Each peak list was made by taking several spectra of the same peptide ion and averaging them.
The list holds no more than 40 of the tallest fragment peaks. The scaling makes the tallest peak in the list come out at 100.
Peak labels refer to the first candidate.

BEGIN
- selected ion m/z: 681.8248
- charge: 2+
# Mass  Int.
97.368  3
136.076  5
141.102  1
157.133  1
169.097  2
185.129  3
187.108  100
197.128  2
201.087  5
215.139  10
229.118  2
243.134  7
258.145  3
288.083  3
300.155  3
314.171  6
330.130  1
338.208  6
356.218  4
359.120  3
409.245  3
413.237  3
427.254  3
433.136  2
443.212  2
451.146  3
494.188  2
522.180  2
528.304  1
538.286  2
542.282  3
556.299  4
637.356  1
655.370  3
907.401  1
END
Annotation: 187.108 (y2), 258.145 (y3), 243.134 (b2), 356.218 (b3), 427.254 (b4), 556.299 (b5), 655.370 (b6), 169.097 (y2-18), 338.208 (b3-18), 409.245 (b4-18), 538.286 (b5-18), 637.356 (b6-18), 215.139 (a2), 528.304 (a5), 157.133 (internal LA-28), 185.129 (internal LA), 201.087 (internal AE), 229.118 (internal EV), 288.083 (internal N(+0.98)GD), 300.155 (internal AEV), 314.171 (internal LAE), 359.120 (internal N(+0.98)GDA), 413.237 (internal LAEV), 451.146 (internal YN(+0.98)GD), 136.076 (imm Y)
Suggested sequence: EILAEVYN(+0.98)GDAPA (very high)
Intensity explained: 91%
Bonds covered: 7 of 12
Source protein: Porphobilinogen deaminase (hemC, P06983)
Residues: 301-313
Organism: Escherichia coli

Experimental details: Sample organism: Escherichia coli. Tandem mass spectra were obtained by HCD.